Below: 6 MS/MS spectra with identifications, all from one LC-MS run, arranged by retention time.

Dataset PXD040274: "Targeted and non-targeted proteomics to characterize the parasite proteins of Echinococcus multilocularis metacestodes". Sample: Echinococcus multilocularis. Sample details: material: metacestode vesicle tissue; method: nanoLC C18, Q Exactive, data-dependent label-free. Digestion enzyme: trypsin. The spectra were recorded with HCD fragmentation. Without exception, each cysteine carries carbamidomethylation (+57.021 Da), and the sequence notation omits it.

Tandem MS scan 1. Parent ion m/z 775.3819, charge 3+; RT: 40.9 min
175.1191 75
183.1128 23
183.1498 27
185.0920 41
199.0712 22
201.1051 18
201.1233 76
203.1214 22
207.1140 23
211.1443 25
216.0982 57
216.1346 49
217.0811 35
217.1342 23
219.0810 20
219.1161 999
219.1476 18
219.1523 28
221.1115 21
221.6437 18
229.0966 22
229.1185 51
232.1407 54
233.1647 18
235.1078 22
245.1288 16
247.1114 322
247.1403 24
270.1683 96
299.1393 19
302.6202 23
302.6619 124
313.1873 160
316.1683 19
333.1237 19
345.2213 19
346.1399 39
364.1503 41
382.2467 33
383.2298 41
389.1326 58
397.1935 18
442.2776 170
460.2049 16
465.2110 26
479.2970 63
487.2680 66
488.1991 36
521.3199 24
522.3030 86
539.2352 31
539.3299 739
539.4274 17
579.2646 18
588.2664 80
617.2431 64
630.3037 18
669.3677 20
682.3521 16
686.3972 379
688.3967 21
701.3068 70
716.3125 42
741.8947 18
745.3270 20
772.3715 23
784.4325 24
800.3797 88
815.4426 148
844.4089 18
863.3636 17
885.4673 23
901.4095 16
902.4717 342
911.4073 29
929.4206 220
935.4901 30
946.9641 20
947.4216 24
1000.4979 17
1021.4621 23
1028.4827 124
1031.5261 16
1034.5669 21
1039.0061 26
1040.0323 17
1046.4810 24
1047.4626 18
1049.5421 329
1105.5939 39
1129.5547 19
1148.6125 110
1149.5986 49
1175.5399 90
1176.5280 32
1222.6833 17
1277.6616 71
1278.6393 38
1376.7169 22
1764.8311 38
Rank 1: M(ox)VPSKPMCVEVFSEFPPLGR with an M+1 precursor, very high, 99%
PTMs: oxidation on M1
Calculated monoisotopic mass: 2322.1211 Da
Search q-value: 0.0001
Fragment annotation: 175.12 = y1; 183.11 = b2-64; 183.15 = int. PL-28; 185.09 = int. PS; 199.07 = int. SE-18; 201.12 = int. VE-28; 207.11 = int. FS-28; 211.14 = int. PL; 216.13 = int. SK; 217.08 = int. SE; 217.13 = int. FP-28; 219.12 = a2; 221.64 = y4^2; 229.10 = b2-18; 229.12 = int. VE; 232.14 = y2; 235.11 = int. FS; 245.13 = int. FP; 247.11 = b2; 270.17 = y5^2; 313.19 = int. PSK; 316.17 = a3; 345.22 = y3; 346.14 = int. FSE-18; 364.15 = int. FSE; 389.13 = int. PMC; 442.28 = y4; 465.21 = b8-18^2; 488.20 = int. PMCV; 522.30 = y5-17; 539.33 = y5; 579.26 = b10-18^2; 588.27 = b10^2; 617.24 = int. PMCVE; 669.37 = y6-17; 686.40 = y6; 701.31 = int. PSKPMC; 716.31 = int. PMCVEV; 815.44 = y7; 902.47 = y8; 946.96 = y16^2; 947.42 = b8; 1028.48 = b9-18; 1031.53 = y9-18; 1039.01 = y18^2; 1046.48 = b9; 1049.54 = y9; 1148.61 = y10; 1175.54 = b10; 1277.66 = y11; 1376.72 = y12; 1764.83 = y15

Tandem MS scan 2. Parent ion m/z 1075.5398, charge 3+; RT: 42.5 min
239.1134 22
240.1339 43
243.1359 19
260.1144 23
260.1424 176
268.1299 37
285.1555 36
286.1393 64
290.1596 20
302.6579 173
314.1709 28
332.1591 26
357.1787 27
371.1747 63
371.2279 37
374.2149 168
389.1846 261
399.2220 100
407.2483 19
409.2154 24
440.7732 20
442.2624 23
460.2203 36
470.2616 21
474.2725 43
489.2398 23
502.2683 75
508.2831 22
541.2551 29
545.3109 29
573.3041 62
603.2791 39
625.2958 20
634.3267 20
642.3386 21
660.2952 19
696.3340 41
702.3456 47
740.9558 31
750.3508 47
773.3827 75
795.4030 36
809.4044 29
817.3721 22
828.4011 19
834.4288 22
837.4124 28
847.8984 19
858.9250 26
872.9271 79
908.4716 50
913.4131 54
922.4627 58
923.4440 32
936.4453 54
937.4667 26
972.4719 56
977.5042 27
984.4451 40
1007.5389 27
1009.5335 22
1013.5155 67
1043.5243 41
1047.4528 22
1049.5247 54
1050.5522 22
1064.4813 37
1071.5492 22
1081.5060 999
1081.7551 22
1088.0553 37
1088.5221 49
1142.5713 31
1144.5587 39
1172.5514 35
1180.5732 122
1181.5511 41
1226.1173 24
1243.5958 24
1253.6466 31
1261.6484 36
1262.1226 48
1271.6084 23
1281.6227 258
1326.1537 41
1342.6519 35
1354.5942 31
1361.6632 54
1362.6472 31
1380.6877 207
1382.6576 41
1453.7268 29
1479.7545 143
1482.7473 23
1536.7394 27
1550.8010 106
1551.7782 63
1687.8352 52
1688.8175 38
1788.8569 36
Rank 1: MKEIAEAYLGTEVTHAVVTVPAYFNDAQR with an M+1 precursor, very high, 99%
PTMs: none
Calculated monoisotopic mass: 3222.6019 Da
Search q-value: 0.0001
Fragment annotation: 239.11 = int. TH; 260.14 = b2; 314.17 = int. EIA; 332.16 = int. PAY; 371.17 = b3-18; 371.23 = int. KEI; 374.21 = y3; 389.18 = b3; 409.22 = int. VTHA; 442.26 = int. KEIA; 460.22 = b8-17^2; 474.27 = a4; 489.24 = y4; 502.27 = b4; 541.26 = y9^2; 545.31 = a5; 573.30 = b5; 603.28 = y5; 702.35 = b6; 750.35 = y6; 773.38 = b7; 828.40 = b15-18^2; 837.41 = b15^2; 872.93 = b16^2; 913.41 = y7; 922.46 = b17^2; 936.45 = b8; 984.45 = y8; 1013.52 = b19-18^2; 1049.52 = b9; 1064.48 = y9-17; 1081.51 = y9; 1088.06 = y20^2; 1180.57 = y10; 1226.12 = y22^2; 1261.65 = y23^2; 1281.62 = y11; 1326.15 = y24^2; 1361.66 = y25^2; 1380.69 = y12; 1479.75 = y13; 1482.75 = y27^2; 1536.74 = b14; 1550.80 = y14; 1687.84 = y15

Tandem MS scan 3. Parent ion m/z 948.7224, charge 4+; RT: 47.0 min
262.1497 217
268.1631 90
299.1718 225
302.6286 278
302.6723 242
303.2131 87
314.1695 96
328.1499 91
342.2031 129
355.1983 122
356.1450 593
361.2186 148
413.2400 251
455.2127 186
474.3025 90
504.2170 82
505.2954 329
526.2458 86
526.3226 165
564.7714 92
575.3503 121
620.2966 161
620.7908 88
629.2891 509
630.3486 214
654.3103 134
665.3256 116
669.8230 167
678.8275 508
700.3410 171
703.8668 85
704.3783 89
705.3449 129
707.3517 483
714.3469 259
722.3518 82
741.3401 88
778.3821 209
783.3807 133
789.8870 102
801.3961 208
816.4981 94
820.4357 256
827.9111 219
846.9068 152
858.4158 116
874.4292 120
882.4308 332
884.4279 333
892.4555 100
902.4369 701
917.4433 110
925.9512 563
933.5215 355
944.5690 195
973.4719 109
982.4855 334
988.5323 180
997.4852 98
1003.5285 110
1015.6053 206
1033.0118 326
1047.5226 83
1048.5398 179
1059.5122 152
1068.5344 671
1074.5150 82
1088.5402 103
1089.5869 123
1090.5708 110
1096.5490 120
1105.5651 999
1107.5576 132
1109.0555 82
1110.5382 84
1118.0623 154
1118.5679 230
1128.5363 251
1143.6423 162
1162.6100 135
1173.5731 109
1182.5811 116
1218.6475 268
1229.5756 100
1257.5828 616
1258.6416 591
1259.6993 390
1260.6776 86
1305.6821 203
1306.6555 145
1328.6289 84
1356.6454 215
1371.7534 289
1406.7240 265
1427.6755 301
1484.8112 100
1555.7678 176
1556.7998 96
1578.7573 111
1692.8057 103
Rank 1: EMSRPVTTPEEVAQVATISANGDTSIGDLISDAMKR with an M+2 precursor, very high, 99%
PTMs: none
Calculated monoisotopic mass: 3788.8561 Da
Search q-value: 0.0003
Fragment annotation: 299.17 = int. VAQ; 303.21 = y2; 328.15 = int. TPE; 342.20 = int. DLI; 356.15 = int. PEE; 455.21 = int. PEEV; 504.22 = b4; 505.30 = y4; 526.25 = int. PEEVA; 564.77 = b10^2; 620.30 = b11-18^2; 620.79 = b11-17^2; 629.29 = b11^2; 654.31 = int. PEEVAQ; 669.82 = b12-18^2; 678.83 = b12^2; 700.34 = b6; 703.87 = y13^2; 705.34 = b13-18^2; 707.35 = y6; 714.35 = b13^2; 778.38 = b14^2; 783.38 = b7-18; 789.89 = y15^2; 801.40 = b7; 820.44 = y7; 827.91 = b15^2; 846.91 = y16^2; 882.43 = y17^2; 884.43 = b8-18; 902.44 = b8; 917.44 = y18-17^2; 925.95 = y18^2; 933.52 = y8; 973.47 = y19-18^2; 982.49 = y19^2; 1033.01 = y20^2; 1048.54 = y9; 1059.51 = y21-18^2; 1068.53 = y21^2; 1088.54 = y10-17; 1105.57 = y10; 1109.06 = y22-18^2; 1110.54 = b10-18; 1118.06 = y22^2; 1118.57 = y22^2 M+1; 1128.54 = b10; 1173.57 = y23-17^2; 1218.65 = y11; 1229.58 = a11; 1257.58 = b11; 1258.64 = y25-17^2; 1305.68 = y12; 1356.65 = b12; 1406.72 = y13; 1427.68 = b13; 1555.77 = b14; 1578.76 = y15; 1692.81 = y16

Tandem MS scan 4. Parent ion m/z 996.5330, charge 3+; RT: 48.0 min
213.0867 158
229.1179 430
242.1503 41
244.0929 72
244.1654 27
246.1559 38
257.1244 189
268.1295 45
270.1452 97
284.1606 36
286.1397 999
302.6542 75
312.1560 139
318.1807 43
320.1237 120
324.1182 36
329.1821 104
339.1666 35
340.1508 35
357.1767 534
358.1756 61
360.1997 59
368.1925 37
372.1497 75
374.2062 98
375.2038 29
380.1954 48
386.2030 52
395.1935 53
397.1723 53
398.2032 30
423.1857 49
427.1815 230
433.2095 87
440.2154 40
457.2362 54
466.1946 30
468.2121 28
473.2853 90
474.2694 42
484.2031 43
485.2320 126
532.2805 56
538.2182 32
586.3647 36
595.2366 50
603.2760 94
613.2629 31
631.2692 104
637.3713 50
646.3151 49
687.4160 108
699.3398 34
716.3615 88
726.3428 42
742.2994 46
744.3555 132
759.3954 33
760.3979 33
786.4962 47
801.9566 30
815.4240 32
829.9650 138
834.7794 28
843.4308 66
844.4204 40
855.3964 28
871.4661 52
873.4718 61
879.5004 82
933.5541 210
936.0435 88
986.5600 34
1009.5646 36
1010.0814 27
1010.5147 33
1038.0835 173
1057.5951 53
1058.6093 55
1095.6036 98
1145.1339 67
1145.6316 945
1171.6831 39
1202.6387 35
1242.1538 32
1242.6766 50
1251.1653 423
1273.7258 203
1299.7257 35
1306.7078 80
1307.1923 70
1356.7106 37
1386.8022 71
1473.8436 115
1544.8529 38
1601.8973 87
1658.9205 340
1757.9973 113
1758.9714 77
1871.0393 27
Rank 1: DLGAQPDVDGFLVGGASLKPDFVTIINAR with an M+2 precursor, very high, 99%
PTMs: none
Calculated monoisotopic mass: 2984.5607 Da
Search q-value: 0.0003
Fragment annotation: 213.09 = int. PD; 229.12 = b2; 242.15 = int. LGA; 246.16 = y2; 257.12 = int. GAQ; 268.13 = b3-18; 286.14 = b3; 312.16 = int. PDV; 318.18 = int. GFL; 320.12 = int. DGF; 329.18 = a4; 339.17 = b4-18; 357.18 = b4; 360.20 = y3; 427.18 = int. PDVD; 433.21 = int. DGFL; 440.22 = int. QPDV; 468.21 = b5-17; 473.29 = y4; 484.20 = int. PDVDG; 485.23 = b5; 586.36 = y5; 631.27 = int. PDVDGF; 637.37 = y11^2; 687.42 = y6; 786.50 = y7; 829.97 = y16^2; 879.50 = y17^2; 933.55 = y8; 936.04 = y18^2; 1009.56 = y19^2; 1038.08 = y20^2; 1095.60 = y21^2; 1145.13 = y22^2; 1145.63 = y10; 1202.64 = y23^2; 1242.15 = y24-18^2; 1242.68 = y24-17^2; 1251.17 = y24^2; 1273.73 = y11; 1306.71 = y25-17^2; 1386.80 = y12; 1473.84 = y13; 1601.90 = y15; 1658.92 = y16; 1758.00 = y17

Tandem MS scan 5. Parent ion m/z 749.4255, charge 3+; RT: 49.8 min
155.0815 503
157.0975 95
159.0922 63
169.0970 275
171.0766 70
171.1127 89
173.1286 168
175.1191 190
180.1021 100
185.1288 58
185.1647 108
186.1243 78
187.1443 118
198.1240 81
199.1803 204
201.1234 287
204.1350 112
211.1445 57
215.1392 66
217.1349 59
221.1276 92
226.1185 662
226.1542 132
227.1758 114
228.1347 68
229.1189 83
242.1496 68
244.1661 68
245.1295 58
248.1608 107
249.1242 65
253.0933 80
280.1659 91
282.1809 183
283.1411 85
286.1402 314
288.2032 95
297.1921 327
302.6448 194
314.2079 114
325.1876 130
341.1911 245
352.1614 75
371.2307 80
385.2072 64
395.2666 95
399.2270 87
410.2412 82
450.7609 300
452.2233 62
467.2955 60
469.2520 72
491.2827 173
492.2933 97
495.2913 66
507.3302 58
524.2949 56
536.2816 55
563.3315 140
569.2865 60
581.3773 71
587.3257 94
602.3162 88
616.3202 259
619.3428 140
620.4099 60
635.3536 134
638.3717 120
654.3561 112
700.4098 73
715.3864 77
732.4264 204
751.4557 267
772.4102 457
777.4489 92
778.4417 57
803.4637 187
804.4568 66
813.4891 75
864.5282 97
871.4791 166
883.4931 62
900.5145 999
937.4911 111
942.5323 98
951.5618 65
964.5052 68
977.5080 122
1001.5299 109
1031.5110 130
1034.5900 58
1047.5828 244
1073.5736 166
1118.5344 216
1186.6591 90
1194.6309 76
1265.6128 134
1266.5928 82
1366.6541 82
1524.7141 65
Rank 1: MPKPALLLSTFFPALQGSVTK, very high, 99%
PTMs: none
Calculated monoisotopic mass: 2245.2544 Da
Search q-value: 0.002
Peptide ends: one end was not made by the enzyme
Fragment annotation: 248.16 = y2; 282.18 = int. PAL; 297.19 = int. KPA; 314.21 = int. LLS; 395.27 = int. PALL; 410.24 = int. PALQ; 450.76 = y9^2; 491.28 = y5; 507.33 = int. PKPAL; 524.29 = y10^2; 602.32 = y6-17; 619.34 = y6; 620.41 = int. PKPALL; 638.37 = b6; 732.43 = y7; 751.46 = b7; 803.46 = y8; 864.53 = b8; 883.49 = y9-17; 900.51 = y9; 951.56 = b9; 1047.58 = y10

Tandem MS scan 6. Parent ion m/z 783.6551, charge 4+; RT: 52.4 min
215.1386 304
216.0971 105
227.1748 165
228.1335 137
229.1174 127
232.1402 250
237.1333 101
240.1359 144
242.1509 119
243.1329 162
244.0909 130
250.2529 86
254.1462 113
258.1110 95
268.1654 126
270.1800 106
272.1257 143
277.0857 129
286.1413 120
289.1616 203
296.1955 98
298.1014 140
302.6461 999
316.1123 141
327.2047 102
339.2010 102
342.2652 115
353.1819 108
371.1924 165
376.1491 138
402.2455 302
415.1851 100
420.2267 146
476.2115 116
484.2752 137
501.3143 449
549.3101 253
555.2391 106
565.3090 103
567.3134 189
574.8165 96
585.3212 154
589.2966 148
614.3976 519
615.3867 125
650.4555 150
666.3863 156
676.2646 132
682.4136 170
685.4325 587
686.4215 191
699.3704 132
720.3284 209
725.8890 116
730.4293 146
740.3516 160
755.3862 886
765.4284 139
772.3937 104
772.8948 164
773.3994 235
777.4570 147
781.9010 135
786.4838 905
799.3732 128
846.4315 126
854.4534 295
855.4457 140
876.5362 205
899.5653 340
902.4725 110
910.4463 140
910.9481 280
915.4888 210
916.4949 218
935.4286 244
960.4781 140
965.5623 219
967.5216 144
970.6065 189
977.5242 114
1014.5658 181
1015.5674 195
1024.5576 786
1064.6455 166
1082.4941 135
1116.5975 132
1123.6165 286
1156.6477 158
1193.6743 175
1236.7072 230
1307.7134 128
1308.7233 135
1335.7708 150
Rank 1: TVLDGVVM(ox)ELQDCAFTVLVGIVPTHCLK with an M+1 precursor, high, 90%
PTMs: oxidation on M8
Calculated monoisotopic mass: 3129.5913 Da
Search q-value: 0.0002
Fragment annotation: 270.18 = int. LVG; 272.13 = int. DGV; 286.14 = int. LDG; 296.20 = b3-18; 353.18 = int. ELQ-18; 371.19 = int. ELQ; 420.23 = y3; 484.28 = y8^2; 567.31 = b6-18; 585.32 = b6; 666.39 = b7-18; 755.39 = y6; 854.45 = y7; 960.48 = b9; 1024.56 = y9; 1123.62 = y10; 1236.71 = y11; 1335.77 = y12